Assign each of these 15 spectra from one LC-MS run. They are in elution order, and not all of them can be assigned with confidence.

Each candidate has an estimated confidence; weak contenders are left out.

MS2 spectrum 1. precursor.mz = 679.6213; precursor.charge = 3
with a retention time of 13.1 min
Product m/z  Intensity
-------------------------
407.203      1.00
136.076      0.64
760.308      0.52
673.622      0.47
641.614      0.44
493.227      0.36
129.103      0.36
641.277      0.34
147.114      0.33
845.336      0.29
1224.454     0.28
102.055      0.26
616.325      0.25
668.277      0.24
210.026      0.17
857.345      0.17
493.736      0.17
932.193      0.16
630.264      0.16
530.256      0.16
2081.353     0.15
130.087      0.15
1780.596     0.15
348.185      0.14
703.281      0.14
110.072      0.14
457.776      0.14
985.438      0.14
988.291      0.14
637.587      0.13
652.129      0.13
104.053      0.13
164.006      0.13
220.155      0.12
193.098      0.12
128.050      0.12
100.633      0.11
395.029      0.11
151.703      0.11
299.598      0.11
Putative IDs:
1. DRNEGMGYEGDGHRDNSK | strong
Chemical formula: C79H121N29O33S
Intensity explained: 67%
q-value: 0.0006
Protein match: BAT2 N-terminal domain-containing protein (AXG93_1487s1160, A0A176WN51)
Order taken from the database: R2-M6, Y8-E9, G10-D11, G12-D15, N16-S17
Annotated peaks: 147.114 y1; 348.185 y3; 407.203 y7(2+); 985.438 y9; 493.227 y9(2+); 641.277 y17(3+); 703.281 b6; 760.308 b7; 1224.454 b11; 845.336 b15(2+); 129.103 y1-H2O; 130.087 y1-NH3; 630.264 y11-H2O(2+); 673.622 parent-H2O(3+); 102.055 Imm-E; 104.053 Imm-M; 110.072 Imm-H; 136.076 Imm-Y; 641.614 y17(3+) iso1

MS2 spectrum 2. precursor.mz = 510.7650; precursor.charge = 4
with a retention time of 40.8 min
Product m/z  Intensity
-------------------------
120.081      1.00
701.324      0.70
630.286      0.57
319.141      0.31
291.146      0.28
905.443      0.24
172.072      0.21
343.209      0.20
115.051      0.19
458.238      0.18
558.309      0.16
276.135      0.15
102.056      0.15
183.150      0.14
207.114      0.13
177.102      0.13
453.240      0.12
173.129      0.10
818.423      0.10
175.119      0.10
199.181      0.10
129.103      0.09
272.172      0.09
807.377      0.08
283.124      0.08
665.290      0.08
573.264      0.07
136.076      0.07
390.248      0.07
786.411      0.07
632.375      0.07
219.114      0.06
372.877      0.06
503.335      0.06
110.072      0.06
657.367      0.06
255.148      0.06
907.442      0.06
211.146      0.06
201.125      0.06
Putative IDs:
1. QETSHVAATPLSGEEISKR | strong
Chemical formula: C85H142N26O32
Intensity explained: 14%
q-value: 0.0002
Order taken from the database: Q1-T9, P10-L11, S12-E14, S17-K18
Annotated peaks: 175.119 y1; 390.248 y3; 503.335 y4; 632.375 y5; 453.240 y8(2+); 558.309 y10(2+); 283.124 b5-H2O(2+); 665.290 b6-NH3; 102.056 Imm-E; 110.072 Imm-H

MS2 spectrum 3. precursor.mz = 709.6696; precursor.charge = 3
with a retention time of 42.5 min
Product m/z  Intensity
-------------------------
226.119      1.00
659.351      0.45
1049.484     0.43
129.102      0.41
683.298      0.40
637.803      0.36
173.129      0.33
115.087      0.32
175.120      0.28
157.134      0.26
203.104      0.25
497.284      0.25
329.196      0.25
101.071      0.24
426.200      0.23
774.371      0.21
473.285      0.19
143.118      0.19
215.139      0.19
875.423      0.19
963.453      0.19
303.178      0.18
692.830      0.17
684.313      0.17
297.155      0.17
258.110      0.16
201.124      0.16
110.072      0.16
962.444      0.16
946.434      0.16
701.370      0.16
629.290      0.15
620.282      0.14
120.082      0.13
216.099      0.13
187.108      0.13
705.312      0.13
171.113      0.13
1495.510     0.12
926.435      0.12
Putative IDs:
1. GLPQAEEQPQSSTDGEAVQR | very strong
Chemical formula: C86H139N27O36
Intensity explained: 47%
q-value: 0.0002
Protein match: ACB domain-containing protein (AXG93_2024s1020, A0A176VJE2)
Order taken from the database: G1-L2, P3-Q8, P9-Q10, G15-E16, A17-V18
Annotated peaks: 175.120 y1; 303.178 y2; 473.285 y4; 659.351 y6; 774.371 y7; 875.423 y8; 962.444 y9; 1049.484 y10; 637.803 y12(2+); 171.113 b2; 629.290 y12-NH3(2+); 692.830 y13-H2O(2+); 143.118 a2; 258.110 internal GEA; 297.155 internal PQA; 426.200 internal PQAE; 683.298 internal PQAEEQ; 101.071 Imm-Q; 963.453 y9 iso1

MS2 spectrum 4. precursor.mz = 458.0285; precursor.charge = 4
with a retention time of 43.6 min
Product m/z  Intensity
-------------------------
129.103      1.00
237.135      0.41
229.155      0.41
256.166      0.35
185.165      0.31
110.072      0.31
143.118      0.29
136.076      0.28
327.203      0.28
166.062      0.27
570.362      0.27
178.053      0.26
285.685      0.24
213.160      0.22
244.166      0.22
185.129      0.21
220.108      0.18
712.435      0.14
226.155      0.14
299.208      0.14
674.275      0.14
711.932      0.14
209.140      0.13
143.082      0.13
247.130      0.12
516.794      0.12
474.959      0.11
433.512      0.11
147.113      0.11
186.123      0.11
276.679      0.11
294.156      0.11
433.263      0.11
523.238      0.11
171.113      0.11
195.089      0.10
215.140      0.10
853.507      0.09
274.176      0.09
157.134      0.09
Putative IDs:
1. VHGLPIRPGFGKPTKPK | strong
Chemical formula: C86H141N25O19
Intensity explained: 49%
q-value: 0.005
Protein match: monogalactosyldiacylglycerol synthase (AXG93_3217s1070, A0A176VXL3)
Order taken from the database: P5-K12, P13-K15
Annotated peaks: 147.113 y1; 244.166 y2; 570.362 y5; 285.685 y5(2+); 711.932 y13(2+); 474.959 y13(3+); 433.263 y16(4+); 237.135 b2; 294.156 b3; 129.103 y1-H2O; 226.155 y2-H2O; 276.679 y5-H2O(2+); 853.507 b8-NH3; 209.140 a2; 327.203 internal KPT; 110.072 Imm-H; 433.512 y16(4+) iso1; 712.435 y13(2+) iso1

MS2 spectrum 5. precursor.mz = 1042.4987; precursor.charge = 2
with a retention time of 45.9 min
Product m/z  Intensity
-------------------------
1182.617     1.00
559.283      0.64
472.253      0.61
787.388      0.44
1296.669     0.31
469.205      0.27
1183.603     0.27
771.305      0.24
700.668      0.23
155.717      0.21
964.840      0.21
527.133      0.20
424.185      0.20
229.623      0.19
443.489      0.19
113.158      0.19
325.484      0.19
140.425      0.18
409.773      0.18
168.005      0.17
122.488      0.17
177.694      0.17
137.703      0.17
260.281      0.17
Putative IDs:
1. AGGETAAETNPGQIEVSPNNK | strong
Chemical formula: C85H138N26O35
Intensity explained: 48%
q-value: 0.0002
Order taken from the database: A1-T9, P11-I14, E15-V16, P18-K21
Annotated peaks: 472.253 y4; 559.283 y5; 787.388 y7; 1182.617 y11; 1296.669 y12; 469.205 b6-H2O

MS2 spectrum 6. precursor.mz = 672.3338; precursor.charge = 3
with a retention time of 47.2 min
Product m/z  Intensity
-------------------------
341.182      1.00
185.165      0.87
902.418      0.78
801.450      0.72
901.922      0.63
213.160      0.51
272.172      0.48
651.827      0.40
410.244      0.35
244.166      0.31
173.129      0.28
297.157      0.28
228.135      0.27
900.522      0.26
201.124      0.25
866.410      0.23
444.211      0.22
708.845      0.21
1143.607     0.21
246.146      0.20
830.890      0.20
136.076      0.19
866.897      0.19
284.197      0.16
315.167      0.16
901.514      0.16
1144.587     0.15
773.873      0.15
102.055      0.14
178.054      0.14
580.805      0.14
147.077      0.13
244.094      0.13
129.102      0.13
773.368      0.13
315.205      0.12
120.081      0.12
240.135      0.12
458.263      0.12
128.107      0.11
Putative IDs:
1. LVAADENPYAPDTRTEPR | strong
Chemical formula: C86H135N25O31
Intensity explained: 45%
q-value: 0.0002
Order taken from the database: L1-V2, P8-E16, P17-R18
Annotated peaks: 272.172 y2; 651.827 y11(2+); 708.845 y12(2+); 773.368 y13(2+); 830.890 y14(2+); 866.410 y15(2+); 901.922 y16(2+); 213.160 b2; 284.197 b3; 185.165 a2; 102.055 Imm-E; 136.076 Imm-Y; 773.873 y13(2+) iso1; 902.418 y16(2+) iso1
Probably co-isolated: VTGGEVGAASSLAPK, charge 2, m/z 672.36; its peaks: 201.124 b2; 244.166 y2; 315.167 b4; 315.205 y3; 444.211 b5; 801.450 y9; 900.522 y10; 1143.607 y13

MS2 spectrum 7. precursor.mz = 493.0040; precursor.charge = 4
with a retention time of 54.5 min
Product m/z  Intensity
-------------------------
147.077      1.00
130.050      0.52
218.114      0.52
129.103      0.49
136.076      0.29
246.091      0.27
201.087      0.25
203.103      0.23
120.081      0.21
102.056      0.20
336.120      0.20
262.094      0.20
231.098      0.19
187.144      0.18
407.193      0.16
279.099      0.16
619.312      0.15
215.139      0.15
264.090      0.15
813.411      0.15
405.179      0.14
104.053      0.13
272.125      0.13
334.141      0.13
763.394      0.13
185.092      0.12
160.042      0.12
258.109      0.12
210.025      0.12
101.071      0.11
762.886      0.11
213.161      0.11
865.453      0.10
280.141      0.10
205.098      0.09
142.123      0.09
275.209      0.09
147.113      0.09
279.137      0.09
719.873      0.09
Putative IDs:
1. ITETSSLDEKWEFQKK | strong
Chemical formula: C88H137N21O30
Intensity explained: 28%
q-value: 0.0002
Protein match: Small ribosomal subunit protein uS14c (rps14, P06370)
Order taken from the database: I1-T2, S5-L7, D8-K10, W11-Q14
Annotated peaks: 147.113 y1; 275.209 y2; 865.453 y6; 619.312 y9(2+); 762.886 y12(2+); 813.411 y13(2+); 215.139 b2; 129.103 y1-H2O; 187.144 a2; 101.071 Imm-Q; 102.056 Imm-E; 120.081 Imm-F; 763.394 y12(2+) iso1

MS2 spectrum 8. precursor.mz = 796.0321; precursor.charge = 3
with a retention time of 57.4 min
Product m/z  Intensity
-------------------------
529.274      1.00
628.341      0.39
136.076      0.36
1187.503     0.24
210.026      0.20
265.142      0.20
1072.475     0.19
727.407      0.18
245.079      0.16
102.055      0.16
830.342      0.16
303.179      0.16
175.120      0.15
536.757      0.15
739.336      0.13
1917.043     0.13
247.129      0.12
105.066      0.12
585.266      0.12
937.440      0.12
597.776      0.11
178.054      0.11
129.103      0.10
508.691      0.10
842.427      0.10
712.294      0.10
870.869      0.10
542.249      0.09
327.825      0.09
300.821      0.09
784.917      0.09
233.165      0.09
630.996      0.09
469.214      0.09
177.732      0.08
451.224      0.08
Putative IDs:
1. SPEDRGPPTYVDDDDVVPEQR | very strong
Chemical formula: C100H152N28O40
Intensity explained: 71%
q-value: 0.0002
Order taken from the database: S1-R5, G6-P7, P8-T9, Y10-V11, P18-E19
Annotated peaks: 175.120 y1; 303.179 y2; 529.274 y4; 265.142 y4(2+); 628.341 y5; 727.407 y6; 842.427 y7; 1072.475 y9; 536.757 y9(2+); 1187.503 y10; 585.266 b5; 739.336 b7; 937.440 b9; 469.214 b9(2+); 830.342 b15(2+); 542.249 b10-NH3(2+); 870.869 b16-H2O(2+); 245.079 internal ED; 102.055 Imm-E; 136.076 Imm-Y

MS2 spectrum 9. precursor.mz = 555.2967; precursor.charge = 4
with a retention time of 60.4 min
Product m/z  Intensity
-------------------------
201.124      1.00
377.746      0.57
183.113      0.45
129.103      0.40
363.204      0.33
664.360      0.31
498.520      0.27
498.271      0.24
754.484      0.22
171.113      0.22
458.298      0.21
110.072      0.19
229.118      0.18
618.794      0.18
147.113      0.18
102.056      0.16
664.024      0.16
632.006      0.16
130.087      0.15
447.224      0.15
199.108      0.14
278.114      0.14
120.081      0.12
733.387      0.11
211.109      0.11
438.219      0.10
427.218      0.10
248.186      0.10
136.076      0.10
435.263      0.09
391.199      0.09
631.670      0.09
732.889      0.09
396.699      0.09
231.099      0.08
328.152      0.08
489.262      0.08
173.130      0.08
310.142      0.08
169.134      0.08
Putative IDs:
1. EVPTEVVHETVEDPAKPTLK | strong
Chemical formula: C98H160N24O34
Intensity explained: 73%
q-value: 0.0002
Protein match: Uncharacterized protein (AXG93_3751s1060, A0A176W0X1)
Order taken from the database: E1-V2, E5-V7, E9-E12, P14-K16, P17-L19
Annotated peaks: 147.113 y1; 458.298 y4; 754.484 y7; 377.746 y7(2+); 435.263 y8(2+); 664.360 y12(2+); 732.889 y13(2+); 631.670 y17(3+); 664.024 y18(3+); 498.271 y18(4+); 229.118 b2; 427.218 b4; 129.103 y1-H2O; 130.087 y1-NH3; 211.109 b2-H2O; 102.056 a1; 201.124 a2; 171.113 internal PT-CO; 199.108 internal PT; 231.099 internal TE; 310.142 internal PTE-H2O; 328.152 internal PTE; 110.072 Imm-H; 498.520 y18(4+) iso1; 632.006 y17(3+) iso1; 733.387 y13(2+) iso1

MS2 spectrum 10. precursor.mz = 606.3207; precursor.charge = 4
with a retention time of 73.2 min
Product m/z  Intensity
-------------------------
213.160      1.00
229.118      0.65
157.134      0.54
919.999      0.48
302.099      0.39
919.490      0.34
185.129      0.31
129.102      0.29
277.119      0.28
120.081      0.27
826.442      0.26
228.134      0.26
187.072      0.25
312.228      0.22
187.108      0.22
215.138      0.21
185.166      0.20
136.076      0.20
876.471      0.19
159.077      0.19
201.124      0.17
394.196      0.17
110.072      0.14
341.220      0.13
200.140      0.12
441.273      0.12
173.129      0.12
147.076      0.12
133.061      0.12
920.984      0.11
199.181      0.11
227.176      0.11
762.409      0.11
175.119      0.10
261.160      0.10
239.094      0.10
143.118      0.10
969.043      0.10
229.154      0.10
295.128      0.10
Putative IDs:
1. LADADVSVEEQHNLLKDLERK | weak
Annotated peaks: 826.442 y13(2+); 919.490 y15(2+); 969.043 y16(2+); 185.129 b2; 129.102 y1-H2O; 157.134 a2; 110.072 Imm-H; 919.999 y15(2+) iso1

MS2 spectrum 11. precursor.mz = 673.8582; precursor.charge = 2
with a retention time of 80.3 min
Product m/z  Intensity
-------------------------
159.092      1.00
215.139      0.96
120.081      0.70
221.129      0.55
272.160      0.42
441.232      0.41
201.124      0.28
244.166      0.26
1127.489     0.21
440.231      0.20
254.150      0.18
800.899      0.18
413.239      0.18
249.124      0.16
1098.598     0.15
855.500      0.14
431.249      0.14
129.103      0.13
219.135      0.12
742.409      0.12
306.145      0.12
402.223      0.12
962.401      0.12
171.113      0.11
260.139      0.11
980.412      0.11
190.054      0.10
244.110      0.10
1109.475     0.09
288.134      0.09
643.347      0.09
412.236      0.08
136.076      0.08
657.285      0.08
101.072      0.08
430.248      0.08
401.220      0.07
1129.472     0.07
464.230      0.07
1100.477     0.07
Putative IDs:
1. TFGWLVNGEVPK | very strong
Chemical formula: C64H95N15O17
Intensity explained: 43%
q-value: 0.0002
Order taken from the database: T1-F2, N7-V10, P11-K12
Annotated peaks: 244.166 y2; 643.347 y6; 742.409 y7; 855.500 y8; 1098.598 y10; 249.124 b2; 306.145 b3; 129.103 y1-H2O; 288.134 b3-H2O; 221.129 a2; 244.110 internal GW; 120.081 Imm-F; 159.092 Imm-W

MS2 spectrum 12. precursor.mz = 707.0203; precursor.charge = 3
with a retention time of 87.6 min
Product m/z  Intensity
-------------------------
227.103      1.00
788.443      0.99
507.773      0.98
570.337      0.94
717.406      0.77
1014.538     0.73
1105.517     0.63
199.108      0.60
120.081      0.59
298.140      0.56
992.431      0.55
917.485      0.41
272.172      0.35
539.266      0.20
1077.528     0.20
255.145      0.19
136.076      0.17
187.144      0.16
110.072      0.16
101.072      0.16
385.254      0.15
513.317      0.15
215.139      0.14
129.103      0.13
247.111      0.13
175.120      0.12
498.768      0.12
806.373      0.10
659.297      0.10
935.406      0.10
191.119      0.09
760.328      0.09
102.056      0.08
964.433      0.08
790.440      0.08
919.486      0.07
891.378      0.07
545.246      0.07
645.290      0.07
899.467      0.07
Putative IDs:
1. LTFC(cam)HFEGLPEAFGQLPR | very strong
Chemical formula: C98H143N25O26S
Intensity explained: 91%
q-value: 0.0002
Order taken from the database: L1-T2, F3-H5
Annotated peaks: 175.120 y1; 272.172 y2; 385.254 y3; 513.317 y4; 570.337 y5; 717.406 y6; 788.443 y7; 917.485 y8; 1014.538 y9; 507.773 y9(2+); 215.139 b2; 659.297 b5; 806.373 b6; 935.406 b7; 992.431 b8; 1105.517 b9; 255.145 y2-NH3; 899.467 y8-H2O; 498.768 y9-H2O(2+); 187.144 a2; 964.433 a8; 1077.528 a9; 199.108 internal PE-CO; 227.103 internal PE; 298.140 internal PEA; 101.072 Imm-Q; 102.056 Imm-E; 110.072 Imm-H; 120.081 Imm-F

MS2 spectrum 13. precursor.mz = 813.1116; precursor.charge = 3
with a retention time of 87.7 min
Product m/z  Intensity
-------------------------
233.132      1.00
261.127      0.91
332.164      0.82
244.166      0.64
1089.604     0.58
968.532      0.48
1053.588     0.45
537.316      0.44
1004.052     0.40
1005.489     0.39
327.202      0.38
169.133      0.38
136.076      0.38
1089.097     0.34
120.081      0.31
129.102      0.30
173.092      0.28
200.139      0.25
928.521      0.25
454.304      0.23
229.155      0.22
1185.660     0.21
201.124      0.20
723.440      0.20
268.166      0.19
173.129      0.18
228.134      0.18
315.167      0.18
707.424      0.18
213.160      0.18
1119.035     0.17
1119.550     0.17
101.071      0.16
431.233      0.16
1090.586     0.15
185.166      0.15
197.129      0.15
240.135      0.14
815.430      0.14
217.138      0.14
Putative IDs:
1. M(ox)LAVAPNLFRVDELEPATPLPK | strong
Chemical formula: C111H181N27O32S
Intensity explained: 62%
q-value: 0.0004
Protein match: NADH dehydrogenase [ubiquinone] iron-sulfur protein 1, mitochondrial (AXG93_2423s1290, A0A176VNQ2)
Order taken from the database: M1-L2, P6-E15, P16-T18, P19-L20, P21-K22
Annotated peaks: 244.166 y2; 454.304 y4; 723.440 y7; 968.532 y17(2+); 1004.052 y18(2+); 1053.588 y19(2+); 1089.097 y20(2+); 261.127 b2; 332.164 b3; 431.233 b4; 129.102 y1-H2O; 197.129 b2-CH4SO; 268.166 b3-CH4SO; 233.132 a2; 173.092 internal AT; 200.139 internal NL-CO; 228.134 internal NL; 120.081 Imm-F; 1089.604 y20(2+) iso1

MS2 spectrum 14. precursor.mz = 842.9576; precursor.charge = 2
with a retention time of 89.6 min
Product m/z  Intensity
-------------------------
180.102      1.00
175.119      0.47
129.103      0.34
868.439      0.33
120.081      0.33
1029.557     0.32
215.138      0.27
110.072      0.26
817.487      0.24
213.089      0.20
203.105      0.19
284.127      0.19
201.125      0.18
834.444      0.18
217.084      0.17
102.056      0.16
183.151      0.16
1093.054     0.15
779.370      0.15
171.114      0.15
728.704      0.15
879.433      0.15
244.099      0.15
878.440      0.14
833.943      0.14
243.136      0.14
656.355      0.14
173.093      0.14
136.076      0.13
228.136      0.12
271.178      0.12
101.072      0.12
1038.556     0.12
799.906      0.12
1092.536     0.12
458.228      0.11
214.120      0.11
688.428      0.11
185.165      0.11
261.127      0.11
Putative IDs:
1. (ac)-MVNIRPDEISSIIR | strong
Chemical formula: C72H125N21O23S
Intensity explained: 29%
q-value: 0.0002
Protein match: ATP synthase subunit alpha, chloroplastic (atpA, P06283)
Order taken from the database: M1-R5, P6-D7, I9-I13
Annotated peaks: 175.119 y1; 688.428 y6; 817.487 y7; 1029.557 y9; 656.355 b5; 868.439 b7; 271.178 y2-NH3; 1092.536 b9-H2O; 833.943 parent-H2O(2+); 834.444 parent-NH3(2+); 102.056 Imm-E

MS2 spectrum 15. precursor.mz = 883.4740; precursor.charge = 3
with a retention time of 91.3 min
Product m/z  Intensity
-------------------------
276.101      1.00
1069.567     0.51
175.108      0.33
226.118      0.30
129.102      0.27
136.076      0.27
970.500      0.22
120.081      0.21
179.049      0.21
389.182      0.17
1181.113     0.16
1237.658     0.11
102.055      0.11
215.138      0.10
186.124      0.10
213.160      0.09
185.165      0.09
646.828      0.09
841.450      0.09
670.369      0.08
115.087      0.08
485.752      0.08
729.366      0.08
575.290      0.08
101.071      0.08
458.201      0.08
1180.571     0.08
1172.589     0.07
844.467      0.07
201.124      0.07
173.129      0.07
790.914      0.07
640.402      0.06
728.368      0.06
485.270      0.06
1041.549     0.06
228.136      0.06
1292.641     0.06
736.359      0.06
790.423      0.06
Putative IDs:
1. KGPAPYNLEVPQYSFLEEGKLLVG | strong
Chemical formula: C124H190N28O36
Intensity explained: 58%
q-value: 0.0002
Protein match: quinol--cytochrome-c reductase (AXG93_3384s1450, A0A176WGF2)
Order taken from the database: K1-G2, P3-N7, P11-Y13, S14-L16, E17-L21, V23-G24
Annotated peaks: 175.108 y2; 844.467 y8; 790.423 y14(2+); 186.124 b2; 728.368 b7; 841.450 b8; 970.500 b9; 485.752 b9(2+); 1069.567 b10; 729.366 b13(2+); 1181.113 b21(2+); 1237.658 b22(2+); 575.290 b11-NH3(2+); 1172.589 b21-NH3(2+); 185.165 internal LV-CO; 213.160 internal LV; 226.118 internal PQ; 228.136 internal NL; 389.182 internal PQY; 101.071 Imm-Q; 102.055 Imm-E; 120.081 Imm-F; 136.076 Imm-Y

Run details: Biological source: Marchantia polymorpha. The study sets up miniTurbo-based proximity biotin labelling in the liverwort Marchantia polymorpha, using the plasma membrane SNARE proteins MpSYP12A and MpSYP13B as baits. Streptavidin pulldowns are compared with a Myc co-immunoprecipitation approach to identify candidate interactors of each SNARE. Streptavidin or Myc-Trap pulldown, on-bead trypsin digestion, stage-tip desalting; nanoLC C18 (EASY-nLC) coupled to Q Exactive (Plus), DDA Top10/Top15 HCD. Proteins were proteolysed with trypsin. MS2 spectra: HCD, acquired on Q Exactive.